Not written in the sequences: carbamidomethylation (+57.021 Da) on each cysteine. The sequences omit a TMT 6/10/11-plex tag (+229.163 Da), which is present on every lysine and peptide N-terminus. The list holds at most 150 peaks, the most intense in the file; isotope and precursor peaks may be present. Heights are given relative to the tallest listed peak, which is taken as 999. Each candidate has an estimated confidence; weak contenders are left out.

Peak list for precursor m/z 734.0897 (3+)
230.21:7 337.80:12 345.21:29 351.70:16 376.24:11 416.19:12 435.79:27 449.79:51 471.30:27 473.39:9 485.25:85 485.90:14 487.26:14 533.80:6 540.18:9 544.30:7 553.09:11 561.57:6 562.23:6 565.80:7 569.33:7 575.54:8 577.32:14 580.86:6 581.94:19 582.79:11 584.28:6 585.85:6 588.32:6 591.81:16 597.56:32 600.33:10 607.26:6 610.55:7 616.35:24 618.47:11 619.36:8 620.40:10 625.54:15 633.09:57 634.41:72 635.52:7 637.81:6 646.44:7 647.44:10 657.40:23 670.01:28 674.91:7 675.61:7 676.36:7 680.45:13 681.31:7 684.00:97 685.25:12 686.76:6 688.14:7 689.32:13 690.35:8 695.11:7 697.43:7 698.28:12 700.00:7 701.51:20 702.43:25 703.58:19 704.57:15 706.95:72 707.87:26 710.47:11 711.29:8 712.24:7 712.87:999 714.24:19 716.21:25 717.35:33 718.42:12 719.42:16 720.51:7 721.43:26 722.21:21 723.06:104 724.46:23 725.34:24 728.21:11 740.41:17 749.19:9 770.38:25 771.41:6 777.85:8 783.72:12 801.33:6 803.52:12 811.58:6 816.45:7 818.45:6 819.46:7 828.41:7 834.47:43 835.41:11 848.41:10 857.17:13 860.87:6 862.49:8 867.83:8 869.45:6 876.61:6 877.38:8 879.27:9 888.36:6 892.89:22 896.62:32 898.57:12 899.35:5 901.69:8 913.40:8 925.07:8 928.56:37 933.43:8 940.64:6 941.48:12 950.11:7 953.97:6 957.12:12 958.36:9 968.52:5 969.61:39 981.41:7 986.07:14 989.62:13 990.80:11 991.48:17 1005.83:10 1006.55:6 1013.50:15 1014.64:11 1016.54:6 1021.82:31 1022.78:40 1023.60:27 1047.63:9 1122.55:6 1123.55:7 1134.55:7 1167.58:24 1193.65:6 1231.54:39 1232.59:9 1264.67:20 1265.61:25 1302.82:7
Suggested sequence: DKPVAPSNVLSM[+15.9949]AQLR - 99%
Formula: C90[13C]8H168N24[15N]2O28S
Theoretical neutral mass: 2199.2451 Da
Precursor error: +1.0 ppm
Bond coverage: 6 of 15
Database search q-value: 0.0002
From protein: DNA-directed RNA polymerase III subunit RPC5 (POLR3E, Q9NVU0)
Position in protein: 259-274
Measured neutral mass: 2199.247 Da
Assignments: y6 721.43 | y7 834.47 | y11 1231.54 | y15(2+) 928.56 | b1 345.21 | b2 702.43 | b4(2+) 449.79 | b5 969.61 | b5(2+) 485.25 | b9(2+) 684.00 | y7 13C 835.41 | y11 13C 1232.59

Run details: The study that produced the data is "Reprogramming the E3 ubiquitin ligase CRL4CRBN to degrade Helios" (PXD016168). The sample material stems from Homo sapiens. Sample conditions: run type: fraction series; strain: Jurkat; material: cells; health: T-cell acute lymphoblastic leukemia cell line; time: 4 hours; tmt channels: vehicle (DMSO) x3, ALV1 1 µM, ALV2 1 µM; fraction: 1. For digestion, trypsin was used. MS2 spectra: CID, acquired on Orbitrap Fusion Lumos. Fragment m/z values are accurate only to about 0.5.